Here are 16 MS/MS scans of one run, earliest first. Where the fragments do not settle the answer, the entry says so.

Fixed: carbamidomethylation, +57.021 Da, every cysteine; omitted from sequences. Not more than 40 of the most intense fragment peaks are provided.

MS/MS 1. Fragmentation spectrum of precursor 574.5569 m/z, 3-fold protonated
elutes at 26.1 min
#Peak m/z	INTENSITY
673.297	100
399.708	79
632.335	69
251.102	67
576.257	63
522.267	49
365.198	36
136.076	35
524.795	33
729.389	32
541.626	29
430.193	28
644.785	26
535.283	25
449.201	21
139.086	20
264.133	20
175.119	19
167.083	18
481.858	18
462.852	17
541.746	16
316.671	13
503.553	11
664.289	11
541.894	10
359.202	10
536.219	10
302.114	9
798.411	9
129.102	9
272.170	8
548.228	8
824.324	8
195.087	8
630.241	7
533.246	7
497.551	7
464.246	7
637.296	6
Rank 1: DYGHS[+79.9663]SSRDDYPSR
Probability correct: 0.95
Runners-up: none in contention
Elemental formula: C67H97N22O30P
Cleavages seen: 7 of 13
Observed mass: 1720.649 Da
Peak annotations:
y12-H3PO4++: 673.297
a2: 251.102
y10-H3PO4++: 576.257
y4: 522.267
imm. Y: 136.076
y11-H3PO4++: 644.785
y1: 175.119
y12+++: 481.858
y11+++: 462.852
y9++: 541.746
parent-H3PO4+++: 541.894
y3: 359.202
internal GH: 195.087
y5: 637.296

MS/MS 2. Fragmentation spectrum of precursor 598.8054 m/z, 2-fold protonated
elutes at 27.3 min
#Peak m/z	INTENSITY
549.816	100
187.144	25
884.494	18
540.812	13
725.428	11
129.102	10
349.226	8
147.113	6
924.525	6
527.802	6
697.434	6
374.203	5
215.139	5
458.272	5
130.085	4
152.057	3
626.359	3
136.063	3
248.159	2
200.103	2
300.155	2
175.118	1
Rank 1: TISRPAVGS[+79.9663]TK
Probability correct: 0.95
Runners-up: none in contention
Elemental formula: C47H86N15O19P
Cleavages seen: 6 of 10
Source protein: Proto-oncogene vav (VAV1, P15498)
Observed mass: 1195.596 Da
Peak annotations:
parent-H3PO4++: 549.816
a2: 187.144
y9-H3PO4: 884.494
b7: 725.428
y1-H2O: 129.102
y1: 147.113
a7: 697.434
y4-H3PO4: 374.203
b2: 215.139
b4: 458.272
y1-NH3: 130.085
b6: 626.359
y2: 248.159

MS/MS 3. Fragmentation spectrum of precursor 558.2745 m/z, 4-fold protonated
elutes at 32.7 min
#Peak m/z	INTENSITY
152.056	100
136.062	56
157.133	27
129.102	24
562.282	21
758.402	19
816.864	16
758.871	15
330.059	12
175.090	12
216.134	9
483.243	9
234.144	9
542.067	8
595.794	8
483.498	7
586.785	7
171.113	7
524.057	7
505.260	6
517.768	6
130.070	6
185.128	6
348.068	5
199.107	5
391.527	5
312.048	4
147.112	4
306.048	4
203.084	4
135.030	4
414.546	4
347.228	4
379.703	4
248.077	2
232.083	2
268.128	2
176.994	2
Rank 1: ALPTSKPEGSLHSS[+79.9663]PVGPSSSK
Probability correct: 0.60
Runners-up: ALPTSKPEGSLHS[+79.9663]SPVGPSSSK (prob. 0.15); ALPTSKPEGS[+79.9663]LHSSPVGPSSSK (prob. 0.15)
Source protein: Zinc finger CCCH domain-containing protein 4 (ZC3H4, Q9UPT8)
Observed mass: 2229.069 Da
Peak annotations for the first candidate:
a2: 157.133
y1-H2O: 129.102
y6: 562.282
y8: 758.402
y16++: 816.864
y2-H2O: 216.134
y2: 234.144
y5: 505.260
b2: 185.128
y1: 147.112
y8++: 379.703

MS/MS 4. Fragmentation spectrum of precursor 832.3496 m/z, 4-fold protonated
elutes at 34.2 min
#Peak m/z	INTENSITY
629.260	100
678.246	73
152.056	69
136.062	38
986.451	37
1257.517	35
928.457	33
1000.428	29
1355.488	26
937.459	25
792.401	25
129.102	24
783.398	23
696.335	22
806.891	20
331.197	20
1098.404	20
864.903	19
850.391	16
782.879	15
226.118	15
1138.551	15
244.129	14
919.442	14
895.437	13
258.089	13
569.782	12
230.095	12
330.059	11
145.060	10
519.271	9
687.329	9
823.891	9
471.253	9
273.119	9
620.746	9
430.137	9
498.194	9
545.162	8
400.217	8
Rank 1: KDPAFGGKHEAPSS[+79.9663]PISGQPCGDDQNAS[+79.9663]PSK
Probability correct: 0.75
Runners-up: KDPAFGGKHEAPS[+79.9663]SPISGQPCGDDQNAS[+79.9663]PSK (prob. 0.10)
Source protein: Nuclear receptor corepressor 1 (NCOR1, O75376)
Observed mass: 3325.369 Da
Peak annotations for the first candidate:
y12-H3PO4++: 629.260
y12++: 678.246
b19++: 986.451
y12-H3PO4: 1257.517
y10-H3PO4: 1000.428
y12: 1355.488
b19-H3PO4++: 937.459
y1-H2O: 129.102
b14-H3PO4++: 696.335
y3: 331.197
y10: 1098.404
b16++: 850.391
b2-H2O: 226.118
b11: 1138.551
b2: 244.129
internal PC: 258.089
b11++: 569.782
internal PC-CO: 230.095
internal SG: 145.060
y5-H3PO4: 471.253
internal SGQ: 273.119
internal PCGD: 430.137
y4: 498.194
internal PCGDD: 545.162
y4-H3PO4: 400.217

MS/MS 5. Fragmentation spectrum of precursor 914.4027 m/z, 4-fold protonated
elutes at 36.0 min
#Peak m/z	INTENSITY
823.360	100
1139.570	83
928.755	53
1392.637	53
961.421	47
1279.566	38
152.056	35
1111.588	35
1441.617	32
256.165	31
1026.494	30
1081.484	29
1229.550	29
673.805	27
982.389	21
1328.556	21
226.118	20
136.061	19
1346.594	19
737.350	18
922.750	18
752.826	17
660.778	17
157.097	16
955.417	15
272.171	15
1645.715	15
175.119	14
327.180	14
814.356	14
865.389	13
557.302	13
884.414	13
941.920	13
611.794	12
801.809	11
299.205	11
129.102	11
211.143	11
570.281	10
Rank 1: VGVASEETPQTSSSSARPGT[+79.9663]PSDHQSQEASQFER
Probability correct: 0.55
Runners-up: VGVASEETPQTSS[+79.9663]SSARPGTPSDHQSQEASQFER (prob. 0.10); VGVASEETPQTSSS[+79.9663]SARPGTPSDHQSQEASQFER (prob. 0.10); VGVASEETPQTS[+79.9663]SSSARPGTPSDHQSQEASQFER (prob. 0.10)
Observed mass: 3653.582 Da
Peak annotations for the first candidate:
y14++: 823.360
y26-H3PO4++: 1392.637
y26+++: 961.421
y26++: 1441.617
b3: 256.165
y9: 1081.484
y23-H3PO4++: 1229.550
y11++: 673.805
y17-NH3++: 982.389
y3++: 226.118
y11: 1346.594
y6: 737.350
b2: 157.097
y14: 1645.715
y1: 175.119
y14-H2O++: 814.356
y17-H3PO4++: 941.920
a2: 129.102

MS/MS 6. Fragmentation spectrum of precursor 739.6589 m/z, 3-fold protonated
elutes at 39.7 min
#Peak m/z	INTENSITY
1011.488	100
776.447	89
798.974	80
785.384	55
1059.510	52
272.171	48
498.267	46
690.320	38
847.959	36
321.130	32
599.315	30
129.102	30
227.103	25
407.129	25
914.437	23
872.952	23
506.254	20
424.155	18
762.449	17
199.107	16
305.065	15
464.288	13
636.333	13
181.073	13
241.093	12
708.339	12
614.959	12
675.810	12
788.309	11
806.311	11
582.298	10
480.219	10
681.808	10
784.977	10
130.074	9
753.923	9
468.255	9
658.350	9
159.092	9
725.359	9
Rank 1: NGS[+79.9663]PNKQPSSEPEWTPEPR
Probability correct: 0.90
Runners-up: none in contention
Elemental formula: C91H138N27O36P
Cleavages seen: 7 of 18
Source protein: Protein PRRC2B (PRRC2B, Q5JSZ5)
Observed mass: 2215.955 Da
Peak annotations:
y8: 1011.488
y6: 785.384
y2: 272.171
y4: 498.267
y5: 599.315
y7: 914.437
y8++: 506.254
b3-H3PO4: 241.093
b7-H3PO4: 708.339
b7-H2O: 788.309
b7: 806.311
internal PNKQ: 468.255
imm. W: 159.092

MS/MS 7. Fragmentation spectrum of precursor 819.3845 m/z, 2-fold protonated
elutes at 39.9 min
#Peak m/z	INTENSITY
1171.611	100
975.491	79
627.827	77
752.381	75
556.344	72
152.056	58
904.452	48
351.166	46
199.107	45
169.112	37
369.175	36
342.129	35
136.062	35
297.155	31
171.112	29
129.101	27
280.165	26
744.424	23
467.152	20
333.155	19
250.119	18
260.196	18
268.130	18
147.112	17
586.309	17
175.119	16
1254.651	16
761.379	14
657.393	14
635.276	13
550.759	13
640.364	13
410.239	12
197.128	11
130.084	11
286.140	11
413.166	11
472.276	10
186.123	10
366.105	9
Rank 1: TPST[+79.9663]PVACSTPAQLK
Probability correct: 0.95
Runners-up: TPS[+79.9663]TPVACSTPAQLK (prob. 0.05)
Elemental formula: C66H113N18O26PS
Cleavages seen: 10 of 14
Source protein: ATPase family AAA domain-containing protein 2 (ATAD2, Q6PL18)
Observed mass: 1636.754 Da
Peak annotations for the first candidate:
y11: 1171.611
y9: 975.491
y12-H3PO4++: 627.827
y5: 556.344
y8: 904.452
b2: 199.107
b4-H3PO4: 369.175
internal PAQ: 297.155
a2: 171.112
y1-H2O: 129.101
y7: 744.424
b4: 467.152
y2: 260.196
b3-H2O: 268.130
y1: 147.112
y11++: 586.309
y12-H3PO4: 1254.651
y6: 657.393
y6-NH3: 640.364
internal PAQL: 410.239
internal PV: 197.128
y1-NH3: 130.084
b3: 286.140
internal PST[+79.9663]: 366.105

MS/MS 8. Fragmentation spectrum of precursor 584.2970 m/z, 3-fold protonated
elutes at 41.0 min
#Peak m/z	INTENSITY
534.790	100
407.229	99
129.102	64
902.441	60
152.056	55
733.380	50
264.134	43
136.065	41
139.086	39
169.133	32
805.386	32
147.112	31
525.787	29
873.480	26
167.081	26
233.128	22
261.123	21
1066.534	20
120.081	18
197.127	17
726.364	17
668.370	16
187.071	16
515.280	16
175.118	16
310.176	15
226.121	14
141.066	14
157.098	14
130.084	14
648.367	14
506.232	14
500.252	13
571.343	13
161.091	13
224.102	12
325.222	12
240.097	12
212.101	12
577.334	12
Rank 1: ADIPVKSS[+79.9663]PQAAVPYK
Probability correct: 0.85
Runners-up: ADIPVKS[+79.9663]SPQAAVPYK (prob. 0.10)
Elemental formula: C76H124N19O26P
Cleavages seen: 8 of 15
Source protein: Activity-dependent neuroprotector homeobox protein (ADNP, Q9H2P0)
Observed mass: 1749.869 Da
Peak annotations for the first candidate:
y3: 407.229
y1-H2O: 129.102
y1: 147.112
y8: 873.480
y13++: 726.364
b2: 187.071
y2: 310.176
y1-NH3: 130.084
y6: 648.367
internal PVK: 325.222
y5: 577.334

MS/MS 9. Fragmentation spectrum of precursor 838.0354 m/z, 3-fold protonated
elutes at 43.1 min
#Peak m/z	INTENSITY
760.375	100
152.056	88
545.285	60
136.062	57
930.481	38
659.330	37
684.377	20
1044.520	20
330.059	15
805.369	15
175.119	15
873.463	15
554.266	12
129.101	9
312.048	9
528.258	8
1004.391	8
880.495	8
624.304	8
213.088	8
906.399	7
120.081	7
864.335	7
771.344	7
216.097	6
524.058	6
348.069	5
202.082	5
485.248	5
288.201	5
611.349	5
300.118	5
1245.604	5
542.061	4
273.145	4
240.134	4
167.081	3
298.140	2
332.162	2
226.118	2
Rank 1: FTVHS[+79.9663]PDASSGTNSNGITNPCIR
Probability correct: 0.95
Runners-up: none in contention
Elemental formula: C100H159N32O40PS
Cleavages seen: 11 of 22
Source protein: Protein aurora borealis (BORA, Q6PGQ7)
Observed mass: 2511.084 Da
Peak annotations:
y6: 760.375
y4: 545.285
y8: 930.481
y5: 659.330
y9: 1044.520
parent-H3PO4+++: 805.369
y1: 175.119
y7: 873.463
b5-H3PO4: 554.266
y4-NH3: 528.258
b9-H2O: 1004.391
internal PD: 213.088
imm. F: 120.081
b7: 864.335
b16-H3PO4++: 771.344
internal TN: 216.097
internal NS: 202.082
b4: 485.248
y2: 288.201
y11: 1245.604
y4++: 273.145

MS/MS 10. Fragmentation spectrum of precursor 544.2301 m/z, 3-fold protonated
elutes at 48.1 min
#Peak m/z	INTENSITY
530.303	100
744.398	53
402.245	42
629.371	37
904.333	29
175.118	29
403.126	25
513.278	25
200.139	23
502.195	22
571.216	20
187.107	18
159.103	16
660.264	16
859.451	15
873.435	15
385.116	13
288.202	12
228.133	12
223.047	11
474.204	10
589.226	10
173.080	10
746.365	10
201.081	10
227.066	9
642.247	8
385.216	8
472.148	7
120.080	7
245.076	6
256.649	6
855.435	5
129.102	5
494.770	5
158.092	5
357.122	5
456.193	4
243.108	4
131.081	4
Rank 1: S[+79.9663]MSDVSAEDVQNLR
Probability correct: 0.65
Runners-up: SMS[+79.9663]DVSAEDVQNLR (prob. 0.35)
Source protein: LIM domain only protein 7 (LMO7, Q8WWI1)
Observed mass: 1629.668 Da
Peak annotations for the first candidate:
y4: 530.303
y6: 744.398
y3: 402.245
y5: 629.371
b9-H3PO4: 904.333
y1: 175.118
b4-H3PO4: 403.126
y4-NH3: 513.278
internal VQ-CO: 200.139
b5-H3PO4: 502.195
internal VS: 187.107
b7-H3PO4: 660.264
y7: 873.435
y2: 288.202
internal VQ: 228.133
b6-H3PO4: 589.226
internal ED-H2O: 227.066
y3-NH3: 385.216
internal ED: 245.076
y7-H2O: 855.435
y1-NH3: 158.092
internal QN: 243.108

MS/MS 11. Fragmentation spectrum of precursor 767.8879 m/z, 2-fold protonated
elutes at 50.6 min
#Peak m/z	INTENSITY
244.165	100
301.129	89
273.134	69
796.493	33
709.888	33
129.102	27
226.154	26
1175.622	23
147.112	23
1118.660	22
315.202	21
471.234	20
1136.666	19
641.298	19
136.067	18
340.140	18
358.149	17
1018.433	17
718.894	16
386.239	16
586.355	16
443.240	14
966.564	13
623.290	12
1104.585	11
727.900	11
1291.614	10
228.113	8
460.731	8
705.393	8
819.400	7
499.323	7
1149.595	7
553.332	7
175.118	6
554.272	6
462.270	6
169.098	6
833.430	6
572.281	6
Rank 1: HYGITS[+79.9663]PISLAAPK
Probability correct: 0.99
Runners-up: none in contention
Elemental formula: C67H108N17O22P
Cleavages seen: 11 of 13
Source protein: Poly(A) polymerase alpha (PAPOLA, P51003)
Observed mass: 1533.761 Da
Peak annotations:
y2: 244.165
b2: 301.129
a2: 273.134
y8: 796.493
y1-H2O: 129.102
y2-H2O: 226.154
y1: 147.112
y3: 315.202
b4: 471.234
y12-H3PO4: 1136.666
b6-H3PO4: 641.298
b3-H2O: 340.140
b3: 358.149
b9-H2O: 1018.433
parent-H3PO4++: 718.894
y4: 386.239
y6: 586.355
a4: 443.240
y10-H3PO4: 966.564
b12: 1291.614
y5: 499.323
internal PISLAA: 553.332
b5-H2O: 554.272
internal AP: 169.098
b5: 572.281

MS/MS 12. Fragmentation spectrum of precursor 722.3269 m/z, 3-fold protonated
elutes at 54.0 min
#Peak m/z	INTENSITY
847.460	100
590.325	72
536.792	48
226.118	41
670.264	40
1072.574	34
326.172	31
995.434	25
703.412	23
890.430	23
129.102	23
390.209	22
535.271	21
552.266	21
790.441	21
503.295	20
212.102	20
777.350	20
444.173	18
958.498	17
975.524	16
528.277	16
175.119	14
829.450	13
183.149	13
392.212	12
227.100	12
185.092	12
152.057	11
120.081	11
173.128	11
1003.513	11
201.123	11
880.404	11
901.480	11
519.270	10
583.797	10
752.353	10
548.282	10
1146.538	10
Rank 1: SDTGT[+79.9663]PEPLDPQGSLSLSQR
Probability correct: 0.45
Runners-up: S[+79.9663]DTGTPEPLDPQGSLSLSQR (prob. 0.45); SDT[+79.9663]GTPEPLDPQGSLSLSQR (prob. 0.05)
Source protein: Rho GTPase-activating protein 9 (ARHGAP9, Q9BRR9)
Observed mass: 2163.959 Da
Peak annotations for the first candidate:
y8: 847.460
y5: 590.325
y10++: 536.792
internal PQ: 226.118
b7-H3PO4: 670.264
y10: 1072.574
internal PLD: 326.172
b10-H3PO4: 995.434
y6: 703.412
y3: 390.209
internal PEPLD: 552.266
y7: 790.441
y4: 503.295
b5-H3PO4: 444.173
y9-NH3: 958.498
y9: 975.524
y10-NH3++: 528.277
y1: 175.119
y8-H2O: 829.450
internal SL-CO: 173.128
internal SL: 201.123
b9-H3PO4: 880.404

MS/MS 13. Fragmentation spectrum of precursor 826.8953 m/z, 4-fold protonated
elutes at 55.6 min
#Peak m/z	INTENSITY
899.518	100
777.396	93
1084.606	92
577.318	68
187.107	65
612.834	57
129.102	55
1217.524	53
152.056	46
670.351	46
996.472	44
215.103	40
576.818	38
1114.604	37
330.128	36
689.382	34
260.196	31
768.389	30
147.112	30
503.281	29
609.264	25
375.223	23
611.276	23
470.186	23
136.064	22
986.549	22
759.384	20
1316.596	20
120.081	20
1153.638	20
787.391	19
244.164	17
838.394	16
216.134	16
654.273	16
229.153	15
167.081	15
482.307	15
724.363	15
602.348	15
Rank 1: KVDAQSSAGEEDVLLSKS[+79.9663]PSSLSANIISS[+79.9663]PK
Probability correct: 0.35
Runners-up: KVDAQSSAGEEDVLLSKSPS[+79.9663]SLSANIISS[+79.9663]PK (prob. 0.15); KVDAQSSAGEEDVLLSKSPSS[+79.9663]LSANIISS[+79.9663]PK (prob. 0.10); KVDAQSSAGEEDVLLS[+79.9663]KSPSSLSANIISS[+79.9663]PK (prob. 0.10)
Observed mass: 3303.552 Da
Peak annotations for the first candidate:
y1-H2O: 129.102
b12: 1217.524
y9: 996.472
y1: 147.112
b12++: 609.264
y5: 611.276
b13: 1316.596
b8: 787.391
y2: 244.164
y7: 838.394
y6: 724.363

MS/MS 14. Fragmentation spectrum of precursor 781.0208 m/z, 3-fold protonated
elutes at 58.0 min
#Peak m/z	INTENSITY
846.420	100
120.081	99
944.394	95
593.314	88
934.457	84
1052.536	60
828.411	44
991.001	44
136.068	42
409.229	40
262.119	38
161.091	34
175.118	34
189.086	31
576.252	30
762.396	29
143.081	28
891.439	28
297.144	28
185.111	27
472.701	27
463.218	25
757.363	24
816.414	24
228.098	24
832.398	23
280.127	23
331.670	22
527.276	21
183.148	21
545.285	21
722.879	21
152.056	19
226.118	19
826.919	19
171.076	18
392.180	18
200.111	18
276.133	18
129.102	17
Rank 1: STGSVDYLALDFQPSS[+79.9663]PSPHR
Probability correct: 0.85
Runners-up: none in contention
Elemental formula: C99H150N27O37P
Cleavages seen: 5 of 20
Source protein: GRB2-associated-binding protein 2 (GAB2, Q9UQC2)
Observed mass: 2340.041 Da
Peak annotations:
y8-H3PO4: 846.420
imm. F: 120.081
y8: 944.394
y5: 593.314
y3: 409.229
a2: 161.091
y1: 175.118
b2: 189.086
y8++: 472.701
internal DYLA: 463.218
b3-H2O: 228.098
y6-H3PO4++: 331.670
internal QP: 226.118
b2-H2O: 171.076
internal DYL: 392.180
internal FQ: 276.133

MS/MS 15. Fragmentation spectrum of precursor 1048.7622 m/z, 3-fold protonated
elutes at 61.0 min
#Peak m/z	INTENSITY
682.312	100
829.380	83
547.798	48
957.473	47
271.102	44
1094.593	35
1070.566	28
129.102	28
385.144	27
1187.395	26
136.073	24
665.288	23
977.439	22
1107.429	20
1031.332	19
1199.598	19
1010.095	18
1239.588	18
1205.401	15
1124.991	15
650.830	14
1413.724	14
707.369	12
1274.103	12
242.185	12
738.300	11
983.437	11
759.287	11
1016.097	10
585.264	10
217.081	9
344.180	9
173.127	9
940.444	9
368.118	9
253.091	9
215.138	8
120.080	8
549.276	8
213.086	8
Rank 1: DTYSDRS[+79.9663]GSSS[+79.9663]PDSEITELKFPSINHD
Probability correct: 0.25
Runners-up: DTYSDRS[+79.9663]GS[+79.9663]SSPDSEITELKFPSINHD (prob. 0.15); DTYSDRSGS[+79.9663]SS[+79.9663]PDSEITELKFPSINHD (prob. 0.10); DTYSDRSGSS[+79.9663]S[+79.9663]PDSEITELKFPSINHD (prob. 0.10)
Observed mass: 3143.265 Da
Peak annotations for the first candidate:
y6: 682.312
y7: 829.380
y8: 957.473
y2: 271.102
y9: 1070.566
y3: 385.144
imm. Y: 136.073
y6-NH3: 665.288
b9-H2O: 1031.332
y10: 1199.598
b11-H3PO4: 1205.401
y11++: 650.830
y12: 1413.724
y12++: 707.369
internal LK: 242.185
b6: 738.300
parent-H3PO4+++: 1016.097
y5: 585.264
b2: 217.081
internal EIT: 344.180
y8-NH3: 940.444
y3-NH3: 368.118
y2-H2O: 253.091
internal IT: 215.138
imm. F: 120.080
internal PSINH: 549.276
internal PD: 213.086

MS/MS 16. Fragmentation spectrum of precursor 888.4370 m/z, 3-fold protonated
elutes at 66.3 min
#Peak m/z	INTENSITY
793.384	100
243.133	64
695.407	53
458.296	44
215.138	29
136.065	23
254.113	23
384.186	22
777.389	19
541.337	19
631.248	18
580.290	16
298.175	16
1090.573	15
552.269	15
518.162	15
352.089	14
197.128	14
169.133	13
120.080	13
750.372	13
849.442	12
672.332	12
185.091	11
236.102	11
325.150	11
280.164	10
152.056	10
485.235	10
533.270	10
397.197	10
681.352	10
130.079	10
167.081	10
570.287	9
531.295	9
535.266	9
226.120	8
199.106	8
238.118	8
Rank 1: IEIPVTPTGQSVPSS[+79.9663]PSIPGT[+79.9663]PTLK
Probability correct: 0.70
Runners-up: IEIPVTPTGQSVPS[+79.9663]SPSIPGT[+79.9663]PTLK (prob. 0.10); IEIPVTPTGQSVPSSPS[+79.9663]IPGT[+79.9663]PTLK (prob. 0.05)
Source protein: mRNA (2'-O-methyladenosine-N(6)-)-methyltransferase (PCIF1, Q9H4Z3)
Observed mass: 2662.289 Da
Peak annotations for the first candidate:
y7: 793.384
b2: 243.133
y7-H3PO4: 695.407
y4: 458.296
a2: 215.138
internal PTGQ: 384.186
y5-H3PO4: 541.337
y11-H3PO4++: 580.290
internal PVT: 298.175
internal PSS[+79.9663]: 352.089
internal PV: 197.128
internal PV-CO: 169.133
y13-H3PO4++: 672.332
internal PS: 185.091
internal PVT-H2O: 280.164
y7++: 397.197
internal PS-H2O: 167.081
internal PTGQSV: 570.287
internal TP: 199.106

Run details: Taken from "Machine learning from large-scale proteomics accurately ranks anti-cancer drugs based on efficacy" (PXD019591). Sample organism: Homo sapiens. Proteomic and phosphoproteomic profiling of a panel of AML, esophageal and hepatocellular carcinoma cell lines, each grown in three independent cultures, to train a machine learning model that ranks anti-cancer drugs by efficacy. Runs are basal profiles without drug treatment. Sample conditions: material: cancer cell line. Protease: trypsin. Spectrometer: Q Exactive Plus.